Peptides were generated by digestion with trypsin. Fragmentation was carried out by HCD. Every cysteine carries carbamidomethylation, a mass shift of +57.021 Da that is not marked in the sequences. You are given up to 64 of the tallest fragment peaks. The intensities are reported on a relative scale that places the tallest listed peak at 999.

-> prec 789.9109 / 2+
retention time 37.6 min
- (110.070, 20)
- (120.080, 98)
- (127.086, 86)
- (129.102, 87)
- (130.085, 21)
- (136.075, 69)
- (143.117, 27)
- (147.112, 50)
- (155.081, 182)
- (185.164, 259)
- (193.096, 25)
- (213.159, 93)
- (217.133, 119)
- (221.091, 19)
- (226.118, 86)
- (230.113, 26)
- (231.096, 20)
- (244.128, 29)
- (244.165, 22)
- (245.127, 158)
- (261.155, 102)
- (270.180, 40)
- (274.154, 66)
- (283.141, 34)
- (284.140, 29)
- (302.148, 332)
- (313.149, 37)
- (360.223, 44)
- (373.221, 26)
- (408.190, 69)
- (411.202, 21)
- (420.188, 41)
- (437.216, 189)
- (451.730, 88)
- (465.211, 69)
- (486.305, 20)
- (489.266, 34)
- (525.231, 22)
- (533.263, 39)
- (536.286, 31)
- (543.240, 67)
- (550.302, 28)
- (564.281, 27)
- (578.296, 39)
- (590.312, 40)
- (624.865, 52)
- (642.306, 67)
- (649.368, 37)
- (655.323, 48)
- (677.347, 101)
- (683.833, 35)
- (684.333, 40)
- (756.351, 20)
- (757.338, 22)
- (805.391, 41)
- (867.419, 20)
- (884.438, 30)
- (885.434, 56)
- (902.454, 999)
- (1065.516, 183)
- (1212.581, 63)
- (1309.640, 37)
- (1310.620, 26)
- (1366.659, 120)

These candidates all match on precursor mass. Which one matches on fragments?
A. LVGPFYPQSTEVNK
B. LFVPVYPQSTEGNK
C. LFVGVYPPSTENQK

LVGPFYPQSTEVNK, choice A. Matched fragment ions of the b and y series: 17 for A, 3 for B and 3 for C.

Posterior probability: 99%
Fragment annotation: y1 at 147.112; y2 at 261.155; y3 at 360.223; y4 at 489.266; y5 at 590.312; y6 at 677.347; y8 at 902.454; y8^2 at 451.730; y9 at 1065.516; y9^2 at 533.263; y10 at 1212.581; y11 at 1309.640; y11^2 at 655.323; y12 at 1366.659; y12^2 at 683.833; b2 at 213.159; b3 at 270.180; y1-H2O at 129.102; y1-NH3 at 130.085; y2-NH3 at 244.128; y8-H2O at 884.438; a2 at 185.164; int(GP-CO) at 127.086; int(GP) at 155.081; int(PF-CO) at 217.133; int(PQ) at 226.118; int(TE) at 231.096; int(PF) at 245.127; int(GPF) at 302.148; int(PQS) at 313.149; int(PFY) at 408.190; int(GPFY) at 465.211; int(PQSTE) at 543.240; int(PQSTEV) at 642.306; immonium F at 120.080; immonium Y at 136.075; y12^2 isotope at 684.333